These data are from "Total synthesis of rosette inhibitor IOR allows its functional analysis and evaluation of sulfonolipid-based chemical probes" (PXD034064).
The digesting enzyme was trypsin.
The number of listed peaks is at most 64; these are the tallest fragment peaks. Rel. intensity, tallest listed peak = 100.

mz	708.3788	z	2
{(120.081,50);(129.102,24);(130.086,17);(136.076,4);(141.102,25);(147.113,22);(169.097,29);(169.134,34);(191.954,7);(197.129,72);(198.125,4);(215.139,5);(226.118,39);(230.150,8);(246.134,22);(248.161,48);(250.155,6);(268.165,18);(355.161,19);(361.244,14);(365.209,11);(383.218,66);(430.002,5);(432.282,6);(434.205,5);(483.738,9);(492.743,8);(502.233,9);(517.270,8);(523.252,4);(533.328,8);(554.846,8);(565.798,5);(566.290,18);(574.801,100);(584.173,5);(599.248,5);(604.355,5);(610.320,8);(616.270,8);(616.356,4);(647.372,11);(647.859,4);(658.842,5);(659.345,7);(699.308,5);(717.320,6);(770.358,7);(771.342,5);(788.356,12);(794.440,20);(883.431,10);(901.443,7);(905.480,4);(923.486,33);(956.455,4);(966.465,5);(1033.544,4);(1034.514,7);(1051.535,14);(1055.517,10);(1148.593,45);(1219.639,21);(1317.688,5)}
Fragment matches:
  120.08 immonium F
  129.10 y1-H2O
  130.09 y1-NH3
  141.10 internal PA-CO
  147.11 y1
  169.10 internal PA
  169.13 a2
  197.13 b2
  198.13 internal PQ-CO
  215.14 internal IT
  226.12 internal PQ
  230.15 y2-H2O
  248.16 y2
  250.16 b3-H2O
  268.17 b3
  355.16 internal PQE
  361.24 y3
  432.28 y4
  434.21 internal FNTA
  502.23 internal PQEF
  517.27 y9-H2O++
  523.25 internal PAPQE
  533.33 y5
  565.80 y10-H2O++
  566.29 y10-NH3++
  574.80 y10++
  610.32 y11++
  616.27 internal PQEFN
  647.37 y6
  658.84 y12++
  659.35 y12++ 13C
  717.32 internal PQEFNT
  794.44 y7
  883.43 b8
  905.48 y8-H2O
  923.49 y8
  966.47 b9-H2O
  1034.51 y9-NH3
  1051.54 y9
  1055.52 b10
  1148.59 y10
  1219.64 y11
Assignment: VPAPQEFNTAITK, near certain, 99%
Modifications: none; Elemental formula: C64H102N16O20; Calculated monoisotopic mass: 1414.7456 Da; Mass error: -1.8 ppm; Explained intensity: 79%; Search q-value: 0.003; Order taken from the database: none